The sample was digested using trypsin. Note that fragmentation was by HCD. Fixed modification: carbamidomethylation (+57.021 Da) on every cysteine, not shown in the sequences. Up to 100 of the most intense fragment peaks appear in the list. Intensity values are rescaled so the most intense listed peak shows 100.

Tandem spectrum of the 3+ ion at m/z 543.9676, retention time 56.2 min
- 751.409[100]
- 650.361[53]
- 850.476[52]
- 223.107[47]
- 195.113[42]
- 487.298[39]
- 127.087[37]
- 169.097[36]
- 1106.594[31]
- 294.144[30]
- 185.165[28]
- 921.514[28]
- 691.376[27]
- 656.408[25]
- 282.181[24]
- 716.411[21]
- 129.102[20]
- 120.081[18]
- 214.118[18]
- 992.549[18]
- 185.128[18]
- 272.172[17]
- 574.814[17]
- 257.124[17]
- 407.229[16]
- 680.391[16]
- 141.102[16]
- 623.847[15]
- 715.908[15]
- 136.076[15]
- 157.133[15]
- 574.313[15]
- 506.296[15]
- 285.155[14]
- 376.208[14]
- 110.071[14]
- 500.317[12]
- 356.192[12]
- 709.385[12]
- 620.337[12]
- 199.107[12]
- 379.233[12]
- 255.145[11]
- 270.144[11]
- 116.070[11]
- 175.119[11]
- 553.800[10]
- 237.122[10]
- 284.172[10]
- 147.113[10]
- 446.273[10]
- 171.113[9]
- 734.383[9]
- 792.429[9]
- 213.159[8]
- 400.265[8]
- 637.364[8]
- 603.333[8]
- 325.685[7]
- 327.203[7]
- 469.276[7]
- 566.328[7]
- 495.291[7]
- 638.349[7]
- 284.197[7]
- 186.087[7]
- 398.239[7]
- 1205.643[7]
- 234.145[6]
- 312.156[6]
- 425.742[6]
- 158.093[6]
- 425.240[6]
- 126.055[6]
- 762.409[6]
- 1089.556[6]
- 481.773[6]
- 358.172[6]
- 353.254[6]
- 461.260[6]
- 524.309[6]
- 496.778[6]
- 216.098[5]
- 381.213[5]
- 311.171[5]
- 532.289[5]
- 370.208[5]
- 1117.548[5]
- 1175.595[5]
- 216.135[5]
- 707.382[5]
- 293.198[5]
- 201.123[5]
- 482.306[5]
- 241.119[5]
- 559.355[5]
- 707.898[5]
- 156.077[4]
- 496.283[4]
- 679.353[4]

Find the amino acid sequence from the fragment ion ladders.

The precursor has m/z 543.9676 and charge 3+, which gives a neutral mass of 1628.881 Da.

We read the y series from the C-terminus, starting from water plus a proton (19.018):
y1 175.119: +156.101 = R
y2 272.172: +97.053 = P
y3 400.265: +128.093 = K
y4 487.298: +87.033 = S
y5 650.361: +163.063 = Y
y6 751.409: +101.048 = T
y7 850.476: +99.067 = V
y8 921.514: +71.038 = A
y9 992.549: +71.035 = A
y10 1106.594: +114.045 = N
From: last y ion; to: whole peptide (MH+); difference: 523.29 = an open gap

b-ion ladder, read starting at the N-terminus, from a single proton (1.007):
b? 241.119: +240.112 = an open gap
b? 312.156: +71.037 = A
b? 425.240: +113.084 = L/I
b? 524.309: +99.069 = V
b? 638.349: +114.040 = N
b? 709.385: +71.036 = A

That gives [240.112]ALVNAAVTYSKPR; these steps do not settle the rest. L = Leu or Ile.

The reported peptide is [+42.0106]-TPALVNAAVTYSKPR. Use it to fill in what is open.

Gap 240.112 -> [+42.0106]-TP (240.111)
Whole peptide: calculated 1628.889 Da, measured 1628.881.

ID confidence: 99%
Fragment assignments:
y6 751.409
y5 650.361
y7 850.476
b2-H2O 223.107
y4 487.298
internal PA 169.097
y10 1106.594
b3-H2O 294.144
internal LV-CO 185.165
y8 921.514
b7-H2O 691.376
internal PAL 282.181
internal VN 214.118
y9 992.549
internal AL 185.128
y2 272.172
internal NAA 257.124
b4-H2O 407.229
internal PA-CO 141.102
imm Y 136.076
internal AL-CO 157.133
b5-H2O 506.296
internal VNA 285.155
y6^2 376.208
internal VNAA 356.192
b7 709.385
b6-H2O 620.337
y2-NH3 255.145
a1 116.070
y1 175.119
y10^2 553.800
internal AV 171.113
y6-NH3 734.383
internal LV 213.159
y3 400.265
y11^2 603.333
y5^2 325.685
internal LVN 327.203
internal PALVNA 566.328
internal PALVN 495.291
b6 638.349
internal ALV 284.197
internal NA 186.087
internal ALVN 398.239
b3 312.156
y7^2 425.742
y1-NH3 158.093
b4 425.240
b8-H2O 762.409
y8^2 461.260
b5 524.309
y9^2 496.778
internal SK 216.135
internal VT 201.123
b2 241.119
y14^3 496.283